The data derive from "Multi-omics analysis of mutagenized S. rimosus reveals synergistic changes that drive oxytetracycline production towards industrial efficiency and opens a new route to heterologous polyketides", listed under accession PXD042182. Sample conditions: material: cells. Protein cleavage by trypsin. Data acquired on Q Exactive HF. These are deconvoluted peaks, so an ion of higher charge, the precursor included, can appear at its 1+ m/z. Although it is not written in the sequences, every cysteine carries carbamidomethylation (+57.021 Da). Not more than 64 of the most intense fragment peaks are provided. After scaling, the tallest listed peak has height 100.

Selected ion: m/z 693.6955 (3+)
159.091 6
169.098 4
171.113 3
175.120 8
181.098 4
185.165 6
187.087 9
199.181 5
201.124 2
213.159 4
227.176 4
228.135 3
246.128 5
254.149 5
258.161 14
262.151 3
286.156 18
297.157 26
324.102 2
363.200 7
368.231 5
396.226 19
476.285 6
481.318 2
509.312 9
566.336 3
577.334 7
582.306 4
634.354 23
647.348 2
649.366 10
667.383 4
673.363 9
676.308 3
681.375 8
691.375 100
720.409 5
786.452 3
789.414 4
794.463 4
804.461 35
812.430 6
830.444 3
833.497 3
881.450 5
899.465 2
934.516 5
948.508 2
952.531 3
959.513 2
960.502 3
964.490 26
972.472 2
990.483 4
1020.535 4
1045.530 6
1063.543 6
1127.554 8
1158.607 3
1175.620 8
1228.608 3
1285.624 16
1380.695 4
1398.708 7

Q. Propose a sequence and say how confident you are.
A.
#1 VWPAQVLGTYCLGGTLTSR: 99%

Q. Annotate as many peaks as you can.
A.
159.091: imm. W
169.098: int. PA
171.113: int. LG
175.120: y1
185.165: int. VL-CO
213.159: int. VL
228.135: int. QV
258.161: a2
262.151: y2
286.156: b2
297.157: int. PAQ
324.102: int. YC
363.200: y3
396.226: int. PAQV
476.285: y4
509.312: int. PAQVL
566.336: int. PAQVLG
577.334: y5
582.306: b5
634.354: y6
673.363: y7-H2O
681.375: b6
691.375: y7
786.452: y8-H2O
794.463: b7
804.461: y8
934.516: b9-H2O
952.531: b9
964.490: y9
1127.554: y10
1228.608: y11
1285.624: y12
1380.695: y13-H2O
1398.708: y13

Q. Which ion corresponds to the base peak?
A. m/z 691.375 = y7; the last 7 residues (GGTLTSR), charge 1+.

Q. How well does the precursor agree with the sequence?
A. The m/z calculates to 693.6946, so the error is +1.3 ppm.